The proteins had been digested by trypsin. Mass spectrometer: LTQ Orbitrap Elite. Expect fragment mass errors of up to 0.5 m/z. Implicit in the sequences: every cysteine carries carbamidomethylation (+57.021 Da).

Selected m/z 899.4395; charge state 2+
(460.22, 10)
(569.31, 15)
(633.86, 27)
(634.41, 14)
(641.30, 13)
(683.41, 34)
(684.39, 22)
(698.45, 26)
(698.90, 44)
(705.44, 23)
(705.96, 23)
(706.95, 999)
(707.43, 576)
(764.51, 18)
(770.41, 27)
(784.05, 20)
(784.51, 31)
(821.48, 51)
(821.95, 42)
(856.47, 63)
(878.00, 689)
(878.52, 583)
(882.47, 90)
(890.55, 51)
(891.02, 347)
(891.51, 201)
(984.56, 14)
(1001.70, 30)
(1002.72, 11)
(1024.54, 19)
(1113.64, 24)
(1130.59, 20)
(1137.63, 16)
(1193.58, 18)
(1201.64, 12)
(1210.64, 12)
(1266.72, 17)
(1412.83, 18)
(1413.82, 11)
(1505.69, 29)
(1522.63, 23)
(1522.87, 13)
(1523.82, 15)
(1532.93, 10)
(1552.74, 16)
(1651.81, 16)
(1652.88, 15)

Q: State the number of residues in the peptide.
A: Peptide length = 15 residues.

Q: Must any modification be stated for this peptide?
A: Reportable modification: yes; carbamylation on the N-terminus.

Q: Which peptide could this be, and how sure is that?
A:
1. [+43.0058]-INDPNAEEQRQALEK: 0.85

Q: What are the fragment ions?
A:
* 706.95 = y12++
* 821.48 = y14++
* 890.55 = prec-H2O++
* 1001.70 = y8
* 1505.69 = b13-NH3
* 1113.64 = y9-NH3
* 705.44 = b12++
* 1522.63 = b13
* 1130.59 = y9
* 1651.81 = b14
* 1652.88 = b14 isotope
* 1002.72 = y8 isotope

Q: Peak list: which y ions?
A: y8, y9, y12 and y14.

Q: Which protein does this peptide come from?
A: Chaperone protein ClpB (clpB, A0A1E7YLA4), residues 149 to 163.